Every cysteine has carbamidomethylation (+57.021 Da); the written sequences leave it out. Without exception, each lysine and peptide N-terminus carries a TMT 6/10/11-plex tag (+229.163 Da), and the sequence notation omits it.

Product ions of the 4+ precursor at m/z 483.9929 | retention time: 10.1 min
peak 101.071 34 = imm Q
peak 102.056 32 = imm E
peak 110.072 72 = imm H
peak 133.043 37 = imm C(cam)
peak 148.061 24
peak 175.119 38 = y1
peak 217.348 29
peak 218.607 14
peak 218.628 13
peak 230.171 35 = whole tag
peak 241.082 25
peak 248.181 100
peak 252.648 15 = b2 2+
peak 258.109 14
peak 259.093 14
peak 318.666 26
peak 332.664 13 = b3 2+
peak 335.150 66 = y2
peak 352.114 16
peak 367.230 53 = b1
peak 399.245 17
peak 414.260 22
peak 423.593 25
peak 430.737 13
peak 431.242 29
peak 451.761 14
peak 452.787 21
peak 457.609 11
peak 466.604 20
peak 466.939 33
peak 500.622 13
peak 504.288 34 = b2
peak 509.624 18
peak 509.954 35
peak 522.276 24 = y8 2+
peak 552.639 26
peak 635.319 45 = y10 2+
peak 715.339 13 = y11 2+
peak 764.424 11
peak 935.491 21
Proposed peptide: HHCPELRPVQDCR
Match confidence: almost certain
Molecular formula: C77[13C]4H130N27[15N]O23S2
Calculated monoisotopic mass: 1931.9410 Da
Mass error: +0.8 ppm
Share of listed intensity explained: 46%
Cleavages seen: 6 of 12
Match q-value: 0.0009
Protein match: Torsin-4A (Tor4a, D3ZG57)
Residues: 223-235
Taxon: Rattus norvegicus
Observed mass: 1931.942 Da
Order not fixed by the main ion series: P4-E5, L6-D11

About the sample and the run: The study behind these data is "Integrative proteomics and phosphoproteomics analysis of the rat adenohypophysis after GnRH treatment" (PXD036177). Sampled organism(s): Rattus norvegicus. Experimental condition: material: adenohypophysis; multiplexed conditions: negative control and GnRH (gonadorelin) treated. Protein digestion was performed with trypsin. Mass spectrometer: Q Exactive HF. Fragmentation method: HCD.